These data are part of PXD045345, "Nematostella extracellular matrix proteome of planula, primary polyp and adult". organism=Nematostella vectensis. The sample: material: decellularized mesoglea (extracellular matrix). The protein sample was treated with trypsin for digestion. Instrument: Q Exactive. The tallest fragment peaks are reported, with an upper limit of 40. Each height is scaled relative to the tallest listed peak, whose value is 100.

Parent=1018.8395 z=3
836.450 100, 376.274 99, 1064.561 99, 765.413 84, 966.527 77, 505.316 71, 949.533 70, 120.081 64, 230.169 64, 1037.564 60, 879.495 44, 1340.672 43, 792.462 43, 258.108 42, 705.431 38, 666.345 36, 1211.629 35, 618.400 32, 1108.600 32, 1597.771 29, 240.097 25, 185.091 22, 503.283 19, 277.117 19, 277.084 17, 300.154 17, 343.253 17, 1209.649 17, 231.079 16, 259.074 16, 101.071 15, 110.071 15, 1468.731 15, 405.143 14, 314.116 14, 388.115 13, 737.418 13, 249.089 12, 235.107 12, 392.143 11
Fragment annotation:
imm Q	101.071
imm F	120.081
cleaved tag	230.169
int. M(ox)T-H2O	231.079
int. EQ-H2O	240.097
int. M(ox)T	249.089
int. EQ	258.108
int. EM(ox)-H2O	259.074
int. EM(ox)	277.084
int. FE	277.117
int. ALD	300.154
b1	343.253
y1	376.274
int. DFE	392.143
int. QEM(ox)	405.143
b2	503.283
y2	505.316
y3	618.400
b3	666.345
y4	705.431
a4	737.418
b4	765.413
y5	792.462
b5	836.450
y6	879.495
b6	949.533
y7	966.527
y8	1037.564
b7	1064.561
y9	1108.600
y10	1209.649
b8	1211.629
b9	1340.672
b10	1468.731
b11	1597.771
Match: (tmt)-LC(cam)YVALDFEQEM(ox)TTAASSSSLEK(tmt)
Estimated probability: 99%
Mods: a TMT 6/10/11-plex tag on the N-terminus, carbamidomethylation on C2, oxidation on M12 and a TMT 6/10/11-plex tag on K23
Monoisotopic mass: 3053.4979 Da
Mass error: -0.4 ppm
Cleavages seen: 21 of 22
Measured neutral mass: 3053.497 Da